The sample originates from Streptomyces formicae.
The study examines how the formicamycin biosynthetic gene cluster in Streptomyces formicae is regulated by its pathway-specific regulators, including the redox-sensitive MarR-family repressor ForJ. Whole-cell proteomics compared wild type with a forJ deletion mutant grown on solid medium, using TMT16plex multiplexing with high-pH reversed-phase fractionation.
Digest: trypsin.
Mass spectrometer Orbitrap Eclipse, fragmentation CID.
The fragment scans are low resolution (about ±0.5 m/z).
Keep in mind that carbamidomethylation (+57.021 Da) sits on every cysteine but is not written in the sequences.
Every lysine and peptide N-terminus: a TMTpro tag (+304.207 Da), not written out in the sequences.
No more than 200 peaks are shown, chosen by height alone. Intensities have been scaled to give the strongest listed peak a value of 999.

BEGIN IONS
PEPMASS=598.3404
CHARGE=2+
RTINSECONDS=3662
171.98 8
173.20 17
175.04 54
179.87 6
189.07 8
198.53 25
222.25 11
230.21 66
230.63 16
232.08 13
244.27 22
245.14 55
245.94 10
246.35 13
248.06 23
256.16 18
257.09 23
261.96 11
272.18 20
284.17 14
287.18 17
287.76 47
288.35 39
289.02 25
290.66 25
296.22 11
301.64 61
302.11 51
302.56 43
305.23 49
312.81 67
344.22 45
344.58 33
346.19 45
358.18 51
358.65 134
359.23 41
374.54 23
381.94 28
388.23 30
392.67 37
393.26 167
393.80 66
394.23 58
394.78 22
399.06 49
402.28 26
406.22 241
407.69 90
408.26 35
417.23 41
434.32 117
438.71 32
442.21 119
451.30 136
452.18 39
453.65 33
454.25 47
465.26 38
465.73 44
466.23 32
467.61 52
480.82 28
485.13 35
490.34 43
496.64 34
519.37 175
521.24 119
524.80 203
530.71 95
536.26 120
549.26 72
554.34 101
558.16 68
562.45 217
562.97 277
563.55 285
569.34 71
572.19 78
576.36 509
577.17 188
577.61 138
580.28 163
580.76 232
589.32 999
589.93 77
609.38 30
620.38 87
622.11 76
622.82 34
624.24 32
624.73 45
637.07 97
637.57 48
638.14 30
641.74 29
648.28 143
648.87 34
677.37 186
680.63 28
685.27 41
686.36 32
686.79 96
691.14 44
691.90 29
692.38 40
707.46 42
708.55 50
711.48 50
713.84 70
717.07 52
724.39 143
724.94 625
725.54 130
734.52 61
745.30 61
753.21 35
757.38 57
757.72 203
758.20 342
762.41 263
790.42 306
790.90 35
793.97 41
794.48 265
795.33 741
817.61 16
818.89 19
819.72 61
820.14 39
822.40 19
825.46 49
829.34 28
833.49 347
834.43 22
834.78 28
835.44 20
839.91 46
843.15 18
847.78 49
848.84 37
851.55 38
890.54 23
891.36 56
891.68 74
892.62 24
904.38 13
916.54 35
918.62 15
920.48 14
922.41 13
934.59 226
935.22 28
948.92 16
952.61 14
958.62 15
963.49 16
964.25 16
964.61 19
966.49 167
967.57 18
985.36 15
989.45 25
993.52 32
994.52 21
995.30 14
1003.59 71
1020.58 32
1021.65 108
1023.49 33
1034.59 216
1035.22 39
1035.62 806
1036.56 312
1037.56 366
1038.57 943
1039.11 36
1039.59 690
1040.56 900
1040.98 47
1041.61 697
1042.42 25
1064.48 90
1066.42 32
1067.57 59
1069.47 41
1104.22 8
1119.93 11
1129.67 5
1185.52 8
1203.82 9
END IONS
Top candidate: TIGWATSR
Reliability: very strong, 99%
Could also be: none close
PTMs: only the fixed ones
Mass error: -1.6 ppm
Bond coverage: 7 of 7
Taxon: Streptomyces formicae
Interpreted peaks: 589.32 -> precursor-H2O(2+); 576.36 -> b3; 833.49 -> b5; 790.42 -> y7; 762.41 -> b4; 406.22 -> b1; 934.59 -> b6; 577.17 -> b3+i; 677.37 -> y6; 519.37 -> b2; 434.32 -> y4; 1021.65 -> b7; 620.38 -> y5; 1003.59 -> b7-H2O; 245.14 -> y2-NH3; 175.04 -> y1; 346.19 -> y3-NH3; 417.23 -> y4-NH3; 916.54 -> b6-H2O; 834.43 -> b5+i